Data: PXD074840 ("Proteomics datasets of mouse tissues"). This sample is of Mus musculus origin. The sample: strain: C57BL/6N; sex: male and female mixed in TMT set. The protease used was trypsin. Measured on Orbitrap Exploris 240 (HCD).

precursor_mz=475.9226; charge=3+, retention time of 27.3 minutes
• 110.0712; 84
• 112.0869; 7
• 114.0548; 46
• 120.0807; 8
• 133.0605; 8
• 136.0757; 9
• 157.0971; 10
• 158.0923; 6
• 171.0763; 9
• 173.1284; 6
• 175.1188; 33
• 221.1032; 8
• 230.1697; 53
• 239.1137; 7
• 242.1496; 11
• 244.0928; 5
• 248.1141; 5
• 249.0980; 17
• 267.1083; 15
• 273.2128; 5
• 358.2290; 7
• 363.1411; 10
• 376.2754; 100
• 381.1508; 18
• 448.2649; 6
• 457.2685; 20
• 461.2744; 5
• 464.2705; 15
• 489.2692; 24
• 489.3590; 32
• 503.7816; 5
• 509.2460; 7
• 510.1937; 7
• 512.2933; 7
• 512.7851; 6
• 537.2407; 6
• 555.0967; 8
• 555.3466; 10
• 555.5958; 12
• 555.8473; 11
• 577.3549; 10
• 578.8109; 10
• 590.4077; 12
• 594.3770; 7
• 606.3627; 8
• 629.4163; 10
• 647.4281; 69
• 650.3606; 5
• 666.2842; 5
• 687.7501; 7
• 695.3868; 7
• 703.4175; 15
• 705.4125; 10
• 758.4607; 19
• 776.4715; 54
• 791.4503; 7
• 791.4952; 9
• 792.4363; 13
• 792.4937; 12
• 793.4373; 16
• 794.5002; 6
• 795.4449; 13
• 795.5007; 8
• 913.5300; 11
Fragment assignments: 110.0712: Imm-H; 114.0548: b1; 157.0971: int(GV); 171.0763: b2; 230.1697: tag ion; 239.1137: int(HE-28); 242.1496: a3; 244.0928: int(DQ); 249.0980: int(HE-18); 267.1083: int(HE); 376.2754: y1; 381.1508: int(DQH); 448.2649: y6-18^2; 457.2685: y6^2; 489.3590: y2; 510.1937: int(DQHE); 512.2933: y7-18^2; 512.7851: y7-17^2; 578.8109: y8^2; 590.4077: y3; 629.4163: y4-18; 647.4281: y4; 758.4607: y5-18; 776.4715: y5; 913.5300: y6
Candidate peptides:
1. [+42.0106]-AGVDQHEGTIK[+229.1629]: secure, 99%
Mass error: -0.2 ppm | Matched intensity: 63% | Bond coverage: 9 of 10 | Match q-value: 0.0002 | Protein match: Putative protein-lysine deacylase ABHD14B (Abhd14b, E9QN99) | Position in protein: 2-12 | Species: Mus musculus | Order taken from the database: D4-Q5